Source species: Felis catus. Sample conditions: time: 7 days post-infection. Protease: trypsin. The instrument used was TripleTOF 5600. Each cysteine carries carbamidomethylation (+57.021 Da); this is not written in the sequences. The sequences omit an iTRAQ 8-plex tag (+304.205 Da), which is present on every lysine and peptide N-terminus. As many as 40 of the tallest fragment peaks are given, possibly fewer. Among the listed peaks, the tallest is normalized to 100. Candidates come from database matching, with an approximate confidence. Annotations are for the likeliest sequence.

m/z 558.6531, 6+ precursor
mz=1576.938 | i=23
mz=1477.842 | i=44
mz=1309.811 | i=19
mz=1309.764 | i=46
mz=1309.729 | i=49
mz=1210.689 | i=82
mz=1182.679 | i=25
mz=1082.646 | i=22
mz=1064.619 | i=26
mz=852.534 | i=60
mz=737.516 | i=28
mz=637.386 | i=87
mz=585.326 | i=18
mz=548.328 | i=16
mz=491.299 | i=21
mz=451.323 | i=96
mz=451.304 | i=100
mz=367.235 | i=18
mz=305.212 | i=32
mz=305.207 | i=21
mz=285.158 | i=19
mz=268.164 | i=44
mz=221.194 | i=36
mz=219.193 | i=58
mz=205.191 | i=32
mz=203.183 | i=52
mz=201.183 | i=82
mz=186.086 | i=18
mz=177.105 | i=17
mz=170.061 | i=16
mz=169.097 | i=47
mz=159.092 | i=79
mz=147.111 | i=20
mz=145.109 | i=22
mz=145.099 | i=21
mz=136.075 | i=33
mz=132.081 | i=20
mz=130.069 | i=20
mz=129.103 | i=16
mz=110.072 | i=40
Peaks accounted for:
ion	m/z
y1 +K	451.323
y2 +W	637.386
b1 +K	737.516
b2 +D	852.534
b3^2 +E	491.299
b4 +T	1082.646
b5 +Q	1210.689
b6 +V	1309.764
b8 +PA	1477.842
b9 +V	1576.938
y3-NH3^2	367.235
b4-H2O	1064.619
PA internal	169.097
VPA internal	268.164
QGV internal	285.158
imm W	159.092
cleaved tag	305.212
Peptide: KDETQVPAVVAFSQGVQGFIWK (probable)
Elemental formula: C134[13C]21H244N37[15N]3O41 | Calculated monoisotopic mass: 3345.8853 Da | Intensity explained: 51% | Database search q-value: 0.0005 | Protein: Nidogen 1 (NID1, A0ABI7YTU5) | Location: 210-231 | Precursor neutral mass: 3345.875 Da | Order not shown by the fragments: P7-A8, V10-I20